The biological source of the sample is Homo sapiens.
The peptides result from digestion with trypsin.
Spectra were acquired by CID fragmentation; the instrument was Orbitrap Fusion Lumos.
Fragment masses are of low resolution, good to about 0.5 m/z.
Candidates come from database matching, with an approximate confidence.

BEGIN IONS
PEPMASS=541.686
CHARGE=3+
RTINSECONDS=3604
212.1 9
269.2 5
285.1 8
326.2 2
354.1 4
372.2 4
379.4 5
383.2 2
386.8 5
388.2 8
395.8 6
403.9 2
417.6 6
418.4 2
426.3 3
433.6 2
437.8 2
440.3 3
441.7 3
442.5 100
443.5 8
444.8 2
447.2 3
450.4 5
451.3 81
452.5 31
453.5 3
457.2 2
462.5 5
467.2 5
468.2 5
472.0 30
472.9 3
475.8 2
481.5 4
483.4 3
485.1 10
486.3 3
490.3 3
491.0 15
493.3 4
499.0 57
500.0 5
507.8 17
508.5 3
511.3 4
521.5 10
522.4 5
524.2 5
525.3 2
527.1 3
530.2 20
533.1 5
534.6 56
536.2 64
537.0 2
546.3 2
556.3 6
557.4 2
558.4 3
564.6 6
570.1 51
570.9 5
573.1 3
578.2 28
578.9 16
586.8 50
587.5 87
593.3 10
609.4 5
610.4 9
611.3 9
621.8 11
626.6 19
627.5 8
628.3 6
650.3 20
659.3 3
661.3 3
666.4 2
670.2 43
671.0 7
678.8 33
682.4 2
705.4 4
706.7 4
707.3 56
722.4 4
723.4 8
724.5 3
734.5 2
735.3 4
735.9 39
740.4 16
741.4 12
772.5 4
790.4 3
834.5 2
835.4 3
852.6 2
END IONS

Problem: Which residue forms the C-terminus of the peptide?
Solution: Residue: lysine (K).

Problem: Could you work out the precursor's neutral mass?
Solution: By the relation M = (m/z − 1.00728) × 3, M is 1622.036 Da.

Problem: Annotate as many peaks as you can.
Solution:
451.3 → y(1) +K[TMTpro]
442.5 → y(2) 2+ +K[TMTpro]
499.0 → y(3) 2+ +L
534.6 → y(4) 2+ +A
570.1 → y(5) 2+ +A
626.6 → y(6) 2+ +L
670.2 → y(7) 2+ +S
285.1 → b(3) +NGL
372.2 → b(4) +S
485.1 → b(5) +L
556.3 → b(6) +A
740.4 → b(8) +AL
586.8 → b(9) 2+ +K[TMTpro]
578.2 → b(9)-H2O 2+
452.5 → y(1) iso1
486.3 → b(5) iso1
557.4 → b(6) iso1

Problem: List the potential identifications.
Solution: NGLSLAALK[TMTpro]K[TMTpro]
Match probability: 99%

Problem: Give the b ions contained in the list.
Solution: b3, b4, b5, b6, b8 and b9.

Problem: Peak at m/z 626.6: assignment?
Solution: The peak at m/z 626.6 is assigned to y(6) 2+, which represents the last 6 residues (LAALKK), charge 2+.